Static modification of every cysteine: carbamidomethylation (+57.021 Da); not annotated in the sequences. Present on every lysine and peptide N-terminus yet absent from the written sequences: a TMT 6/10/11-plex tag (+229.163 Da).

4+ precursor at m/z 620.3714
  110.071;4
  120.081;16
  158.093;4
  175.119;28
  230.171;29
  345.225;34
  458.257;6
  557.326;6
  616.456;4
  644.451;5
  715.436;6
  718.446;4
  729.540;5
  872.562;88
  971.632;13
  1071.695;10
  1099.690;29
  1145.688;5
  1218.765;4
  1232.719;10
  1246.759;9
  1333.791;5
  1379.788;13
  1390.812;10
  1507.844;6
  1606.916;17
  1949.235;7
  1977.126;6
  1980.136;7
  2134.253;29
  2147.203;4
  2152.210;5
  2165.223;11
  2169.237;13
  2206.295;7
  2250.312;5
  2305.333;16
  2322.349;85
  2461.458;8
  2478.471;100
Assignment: GKLDVQFSGLTKGDAVR (confidence 99%)
Mods: only the fixed ones | Calculated mass: 2477.4574 Da | Bonds covered: 9 of 16 | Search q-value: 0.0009 | Source protein: Filamin-A (FLNA, P21333) | Species: Homo sapiens | Measured neutral mass: 2477.456 Da | Order not fixed by the main ion series: G1-K2, L3-D4, L10-D14, A15-V16
Fragment annotation: {"175.12": "y1", "345.23": "y3", "1145.69": "y9", "1232.72": "y10", "1379.79": "y11", "1507.84": "y12", "1606.92": "y13", "644.45": "b2", "872.56": "b4", "971.63": "b5", "1099.69": "b6", "1246.76": "b7", "1333.79": "b8", "1390.81": "b9", "2134.25": "b14", "158.09": "y1-17", "616.46": "a2", "729.54": "a3", "1071.70": "a6", "1218.77": "a7", "2478.47": "parent", "120.08": "immonium F", "230.17": "tag ion"}

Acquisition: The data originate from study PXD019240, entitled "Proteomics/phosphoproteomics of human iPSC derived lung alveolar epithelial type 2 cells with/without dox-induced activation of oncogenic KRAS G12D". The sample is from Homo sapiens. The sample was digested using trypsin. Which instrument? Q Exactive HF-X. The software merged each recognised isotope cluster into one peak at charge 1.